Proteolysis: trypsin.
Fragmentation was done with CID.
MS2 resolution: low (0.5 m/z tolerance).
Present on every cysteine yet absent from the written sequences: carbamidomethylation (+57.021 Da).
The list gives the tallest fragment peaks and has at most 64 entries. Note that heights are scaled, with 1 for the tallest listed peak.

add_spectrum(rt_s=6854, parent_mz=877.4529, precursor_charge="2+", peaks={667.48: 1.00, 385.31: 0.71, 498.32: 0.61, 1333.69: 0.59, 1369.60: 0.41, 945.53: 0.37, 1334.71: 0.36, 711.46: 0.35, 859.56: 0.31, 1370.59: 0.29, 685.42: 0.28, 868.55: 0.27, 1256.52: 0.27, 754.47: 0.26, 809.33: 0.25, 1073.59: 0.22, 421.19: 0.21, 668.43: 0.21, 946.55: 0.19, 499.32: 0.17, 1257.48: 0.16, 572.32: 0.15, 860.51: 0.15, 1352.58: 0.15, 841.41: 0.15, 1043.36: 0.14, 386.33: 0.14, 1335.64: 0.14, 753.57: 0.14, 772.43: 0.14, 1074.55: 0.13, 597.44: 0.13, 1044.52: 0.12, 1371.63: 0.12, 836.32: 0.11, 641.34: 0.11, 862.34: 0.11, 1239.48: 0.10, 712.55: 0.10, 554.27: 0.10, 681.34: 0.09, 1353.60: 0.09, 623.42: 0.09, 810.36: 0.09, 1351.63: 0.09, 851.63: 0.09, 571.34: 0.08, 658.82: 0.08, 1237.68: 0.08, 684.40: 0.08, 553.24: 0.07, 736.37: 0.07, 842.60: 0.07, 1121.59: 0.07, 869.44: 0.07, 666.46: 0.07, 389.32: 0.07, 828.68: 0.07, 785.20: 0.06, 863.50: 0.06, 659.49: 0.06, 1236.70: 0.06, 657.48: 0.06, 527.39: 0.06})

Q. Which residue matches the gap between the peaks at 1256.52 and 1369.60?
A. The distance between the peaks is 113.08, which fits the residue mass of leucine or isoleucine (L/I), 113.08.

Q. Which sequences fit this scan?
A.
1. FTGDPYQAYNVLPLR (prob. 99%)

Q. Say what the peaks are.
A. y3 at 385.31 | y3 iso1 at 386.33 | b4 at 421.19 | y4 at 498.32 | y4 iso1 at 499.32 | y5 at 597.44 | y11++ at 667.48 | b6 at 681.34 | y6 at 711.46 | y6 iso1 at 712.55 | y13++ at 753.57 | b7 at 809.33 | b7 iso1 at 810.36 | b8-H2O at 862.34 | b8-H2O iso1 at 863.50 | parent-H2O++ at 868.55 | y8 at 945.53 | y8 iso1 at 946.55 | b9 at 1043.36 | b9 iso1 at 1044.52 | y9 at 1073.59 | y9 iso1 at 1074.55 | y10 at 1236.70 | b11-NH3 at 1239.48 | b11 at 1256.52 | b11 iso1 at 1257.48 | y11 at 1333.69 | y11 iso1 at 1334.71 | b12-H2O at 1351.63 | b12-NH3 at 1352.58 | b12-NH3 iso1 at 1353.60 | b12 at 1369.60 | b12 iso1 at 1370.59

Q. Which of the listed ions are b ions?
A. b4, b6, b7, b9, b11 and b12.